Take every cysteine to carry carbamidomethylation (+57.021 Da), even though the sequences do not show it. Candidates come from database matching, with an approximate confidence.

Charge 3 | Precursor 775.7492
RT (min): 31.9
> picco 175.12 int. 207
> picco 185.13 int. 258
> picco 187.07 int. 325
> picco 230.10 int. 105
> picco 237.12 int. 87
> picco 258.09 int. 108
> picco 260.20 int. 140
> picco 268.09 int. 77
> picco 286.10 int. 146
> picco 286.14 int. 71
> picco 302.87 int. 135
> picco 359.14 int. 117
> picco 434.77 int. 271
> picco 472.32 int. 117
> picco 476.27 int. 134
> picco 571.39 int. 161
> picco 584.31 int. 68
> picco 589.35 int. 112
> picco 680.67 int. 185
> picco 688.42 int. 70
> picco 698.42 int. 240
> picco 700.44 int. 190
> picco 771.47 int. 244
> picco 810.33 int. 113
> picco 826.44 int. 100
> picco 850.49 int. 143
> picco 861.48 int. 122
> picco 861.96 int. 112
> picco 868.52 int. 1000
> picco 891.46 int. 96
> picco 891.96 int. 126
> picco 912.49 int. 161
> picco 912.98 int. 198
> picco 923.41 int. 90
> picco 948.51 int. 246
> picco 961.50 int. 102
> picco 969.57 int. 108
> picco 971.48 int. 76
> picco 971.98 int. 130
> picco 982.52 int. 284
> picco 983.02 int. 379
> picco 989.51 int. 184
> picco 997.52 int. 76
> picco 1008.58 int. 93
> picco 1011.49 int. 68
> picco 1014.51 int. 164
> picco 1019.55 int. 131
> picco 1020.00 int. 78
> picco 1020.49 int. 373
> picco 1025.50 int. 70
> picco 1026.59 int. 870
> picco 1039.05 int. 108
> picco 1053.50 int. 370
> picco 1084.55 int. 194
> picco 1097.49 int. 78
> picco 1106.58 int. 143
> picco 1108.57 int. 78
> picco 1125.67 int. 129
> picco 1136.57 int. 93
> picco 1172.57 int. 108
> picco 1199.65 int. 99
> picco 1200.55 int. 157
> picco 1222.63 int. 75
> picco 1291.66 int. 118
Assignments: no assignments
Putative peptide: unassigned
Measured neutral mass: 2324.226 Da

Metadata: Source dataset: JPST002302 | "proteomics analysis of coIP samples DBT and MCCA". Taxon: Mus musculus. Sample details: genotype: wild type; treatment: anti-MCCA antibody pull-down. The peptides come from proteins digested with trypsin. MS/MS on Q Exactive, fragmentation by HCD.